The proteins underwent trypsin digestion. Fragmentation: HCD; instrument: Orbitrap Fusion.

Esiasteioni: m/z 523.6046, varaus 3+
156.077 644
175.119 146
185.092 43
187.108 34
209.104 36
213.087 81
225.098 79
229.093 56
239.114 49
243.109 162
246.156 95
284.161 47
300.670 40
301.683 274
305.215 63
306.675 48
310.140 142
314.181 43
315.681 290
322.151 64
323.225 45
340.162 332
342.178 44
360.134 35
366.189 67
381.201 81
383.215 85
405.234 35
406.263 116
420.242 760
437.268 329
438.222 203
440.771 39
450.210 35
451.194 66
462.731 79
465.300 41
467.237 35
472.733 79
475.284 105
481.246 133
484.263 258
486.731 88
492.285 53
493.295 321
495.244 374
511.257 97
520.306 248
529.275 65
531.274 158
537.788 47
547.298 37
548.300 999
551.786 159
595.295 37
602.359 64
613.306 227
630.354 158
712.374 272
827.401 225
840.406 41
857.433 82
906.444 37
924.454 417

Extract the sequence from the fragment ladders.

Precursor: m/z 523.6046; charge: 3+; neutral mass: 1567.792 Da.

y series, C-terminal end first, starting from the mass of water plus a proton (19.018):
y1 175.119: +156.101 = R
y2 246.156: +71.037 = A
y3 383.215: +137.059 = H
y4 484.263: +101.048 = T
y5 613.306: +129.043 = E
y6 712.374: +99.068 = V
y7 827.401: +115.027 = D
y8 924.454: +97.053 = P
From the last y ion to the intact peptide (MH+): 644.35 = an unresolved gap

Starting from a proton (1.007), the b series reads from the N-terminus:
b1 420.242: +419.235 = D with the terminal +304.21
b2 548.300: +128.058 = Q
b(n) 857.433: +309.133 = an unresolved gap

Across the two ladders, b 548.300 to the complement of y 924.454: 97.05 = P

The matched peptide is [TMTpro]-DQPPDVETHAR, calculated mass 1567.792 Da.

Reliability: 99%
Assignments: 175.12 -> y1 | 185.09 -> int(PD-CO) | 209.10 -> int(HA) | 213.09 -> int(PD) | 239.11 -> int(TH) | 246.16 -> y2 | 305.22 -> whole tag | 310.14 -> int(PPD) | 366.19 -> y3-NH3 | 383.22 -> y3 | 420.24 -> b1 | 462.73 -> y8^2 | 467.24 -> y4-NH3 | 484.26 -> y4 | 511.26 -> y9^2 | 520.31 -> a2 | 531.27 -> b2-NH3 | 548.30 -> b2 | 595.30 -> y5-H2O | 613.31 -> y5 | 712.37 -> y6 | 827.40 -> y7 | 840.41 -> b5-NH3 | 857.43 -> b5 | 906.44 -> y8-H2O | 924.45 -> y8